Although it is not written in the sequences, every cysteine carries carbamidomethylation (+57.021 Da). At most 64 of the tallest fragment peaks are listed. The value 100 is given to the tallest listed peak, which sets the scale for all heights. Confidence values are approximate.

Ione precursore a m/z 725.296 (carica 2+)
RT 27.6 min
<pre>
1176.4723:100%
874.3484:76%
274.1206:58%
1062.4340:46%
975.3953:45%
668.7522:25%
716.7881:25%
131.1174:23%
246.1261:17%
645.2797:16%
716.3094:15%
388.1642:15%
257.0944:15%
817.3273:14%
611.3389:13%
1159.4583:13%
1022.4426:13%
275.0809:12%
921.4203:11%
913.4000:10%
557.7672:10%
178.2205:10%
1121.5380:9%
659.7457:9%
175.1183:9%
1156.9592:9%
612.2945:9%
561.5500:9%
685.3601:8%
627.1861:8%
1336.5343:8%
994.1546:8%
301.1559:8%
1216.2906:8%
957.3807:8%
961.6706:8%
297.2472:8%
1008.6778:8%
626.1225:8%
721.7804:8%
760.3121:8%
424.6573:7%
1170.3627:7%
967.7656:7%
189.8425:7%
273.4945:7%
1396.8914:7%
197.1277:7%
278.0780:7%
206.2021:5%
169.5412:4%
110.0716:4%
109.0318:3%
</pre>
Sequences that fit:
1) LCNSTGGDCFYR (confidence 0.99)
Mods: only the fixed ones | Monoisotopic mass: 1448.5813 Da | Matched intensity: 59% | Cleavages seen: 9 of 11
Fragment assignments: y1 175.1183, a2 246.1261, b2 274.1206, internal CN 275.0809, b3 388.1642, y4 645.2797, y11-H2O++ 659.7457, y11++ 668.7522, precursor-NH3++ 716.7881, y5 760.3121, y6 817.3273, y7 874.3484, y8-H2O 957.3807, y8 975.3953, y9 1062.4340, y10 1176.4723

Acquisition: Recorded for this sample: run type: standard. Fragmentation was carried out by HCD. Sample: chemically synthesised peptides.